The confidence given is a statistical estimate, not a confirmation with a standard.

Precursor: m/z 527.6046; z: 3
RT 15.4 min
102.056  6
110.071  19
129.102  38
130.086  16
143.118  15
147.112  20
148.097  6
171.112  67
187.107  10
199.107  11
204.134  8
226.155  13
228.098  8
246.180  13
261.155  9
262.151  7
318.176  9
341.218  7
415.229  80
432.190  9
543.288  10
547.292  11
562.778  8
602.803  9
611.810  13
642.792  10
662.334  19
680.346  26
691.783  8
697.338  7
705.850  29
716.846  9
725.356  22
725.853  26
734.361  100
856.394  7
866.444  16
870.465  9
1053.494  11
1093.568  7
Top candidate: IGSTENLK(+58.01)HQPGGGK
Probability correct: 75%
Also possible: something unlisted (confidence 25%)
Precursor neutral mass: 1579.792 Da
Peak annotations:
147.112,y1
204.134,y2
261.155,y3
318.176,y4
415.229,y5
543.288,y6
680.346,y7
866.444,y8
1093.568,y10
547.292,y10++
611.810,y11++
662.334,y12++
705.850,y13++
734.361,y14++
171.112,b2
129.102,y1-H2O
130.086,y1-NH3
187.107,y2-NH3
602.803,y11-H2O++
725.356,y14-H2O++
725.853,y14-NH3++
143.118,a2
102.056,imm(E)
110.071,imm(H)

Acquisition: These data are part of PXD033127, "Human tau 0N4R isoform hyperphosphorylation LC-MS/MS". The analysed material came from Homo sapiens. Recombinant tau reduced (DTT), alkylated (iodoacetamide), trypsin digested; nanoUPLC C18 2-40% B over 30 min; Q Exactive Orbitrap, resolution 35000, m/z 380-1500, top 20 HCD. Conditions of this sample: material: recombinant tau 0N4R protein; genotype: wild type tau; treatment: PKA then SAPK4 phosphorylation. Peptides were generated by digestion with trypsin. The spectra were recorded on Q Exactive.